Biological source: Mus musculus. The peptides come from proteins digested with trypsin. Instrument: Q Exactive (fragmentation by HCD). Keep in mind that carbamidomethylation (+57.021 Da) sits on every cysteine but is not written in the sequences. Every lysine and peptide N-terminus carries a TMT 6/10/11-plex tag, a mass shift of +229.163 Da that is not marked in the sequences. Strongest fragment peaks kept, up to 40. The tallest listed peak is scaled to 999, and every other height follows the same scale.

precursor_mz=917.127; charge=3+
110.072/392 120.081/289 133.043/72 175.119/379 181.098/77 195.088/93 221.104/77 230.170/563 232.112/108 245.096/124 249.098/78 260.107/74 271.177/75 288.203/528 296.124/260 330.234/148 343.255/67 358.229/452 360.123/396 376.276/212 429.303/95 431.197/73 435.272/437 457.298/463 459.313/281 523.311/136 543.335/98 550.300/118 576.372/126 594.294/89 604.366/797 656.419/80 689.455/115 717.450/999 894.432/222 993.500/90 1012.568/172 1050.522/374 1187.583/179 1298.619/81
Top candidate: QVFLPM(+15.99)DVCVQHGVSQEDFLR (very strong, 99%)
Molecular formula: C118[13C]4H190N31[15N]O36S2; Intensity explained: 85%; Bonds covered: 12 of 20; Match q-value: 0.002; Source protein: NADH dehydrogenase (ubiquinone) complex I, assembly factor 6 (Ndufaf6, A2AIL4); Taxon: Mus musculus; Order not fixed by the main ion series: P5-Q11, S15-E17
Annotation:
immonium H	110.07
immonium F	120.08
immonium C(cam)	133.04
y1	175.12
HG internal	195.09
whole tag	230.17
VC-28 internal	232.11
PM(+15.99) internal	245.10
VC internal	260.11
y2-17	271.18
y2	288.20
a1	330.23
b1	358.23
PM(+15.99)D internal	360.12
a2	429.30
y3	435.27
b2	457.30
y4	550.30
a3	576.37
y10^2	594.29
b3	604.37
a4	689.46
b4	717.45
y7	894.43
y8	993.50
b7-64	1012.57
y9	1050.52
y10	1187.58
y11-17	1298.62